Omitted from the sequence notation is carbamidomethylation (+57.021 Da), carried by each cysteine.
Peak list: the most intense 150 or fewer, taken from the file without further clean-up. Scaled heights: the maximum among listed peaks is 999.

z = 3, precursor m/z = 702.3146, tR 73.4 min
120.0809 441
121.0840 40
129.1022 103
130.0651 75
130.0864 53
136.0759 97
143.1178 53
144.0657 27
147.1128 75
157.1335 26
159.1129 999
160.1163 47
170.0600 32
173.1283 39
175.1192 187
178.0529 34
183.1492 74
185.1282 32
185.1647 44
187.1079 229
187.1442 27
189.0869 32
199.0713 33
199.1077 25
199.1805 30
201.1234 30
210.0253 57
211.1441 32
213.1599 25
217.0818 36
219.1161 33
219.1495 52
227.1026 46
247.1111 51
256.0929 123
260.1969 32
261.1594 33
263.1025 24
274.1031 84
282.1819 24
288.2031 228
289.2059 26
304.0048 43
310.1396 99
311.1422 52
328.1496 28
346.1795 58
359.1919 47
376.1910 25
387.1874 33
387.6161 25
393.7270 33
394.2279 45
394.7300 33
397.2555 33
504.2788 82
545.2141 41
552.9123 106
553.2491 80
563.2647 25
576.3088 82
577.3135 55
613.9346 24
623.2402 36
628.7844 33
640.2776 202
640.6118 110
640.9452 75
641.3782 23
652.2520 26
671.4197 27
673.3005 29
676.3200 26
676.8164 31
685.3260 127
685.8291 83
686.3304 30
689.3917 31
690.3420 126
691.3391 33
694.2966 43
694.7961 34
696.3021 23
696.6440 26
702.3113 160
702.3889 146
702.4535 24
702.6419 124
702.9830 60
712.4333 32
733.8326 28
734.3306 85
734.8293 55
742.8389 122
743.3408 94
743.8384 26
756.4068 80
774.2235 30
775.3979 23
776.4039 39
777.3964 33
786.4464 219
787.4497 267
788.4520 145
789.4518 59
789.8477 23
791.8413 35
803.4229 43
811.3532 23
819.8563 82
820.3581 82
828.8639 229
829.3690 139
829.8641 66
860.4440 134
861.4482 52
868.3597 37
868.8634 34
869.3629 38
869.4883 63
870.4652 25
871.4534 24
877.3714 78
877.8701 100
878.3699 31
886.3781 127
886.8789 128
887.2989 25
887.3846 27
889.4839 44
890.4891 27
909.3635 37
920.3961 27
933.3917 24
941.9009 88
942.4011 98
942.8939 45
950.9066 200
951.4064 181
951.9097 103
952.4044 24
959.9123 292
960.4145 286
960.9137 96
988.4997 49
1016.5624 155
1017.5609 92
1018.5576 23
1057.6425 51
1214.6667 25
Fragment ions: -
Proposed peptides: no peptide assigned
Observed mass: 2103.922 Da

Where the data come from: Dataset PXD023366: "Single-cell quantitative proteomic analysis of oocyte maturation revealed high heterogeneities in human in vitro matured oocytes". Sample origin: Homo sapiens. Sample details: material: oocyte (single cell); time: metaphase II; treatment: in vitro maturation. Enzymatic digestion was performed using trypsin. Mass spectrometer: Q Exactive HF. Fragmentation method: HCD.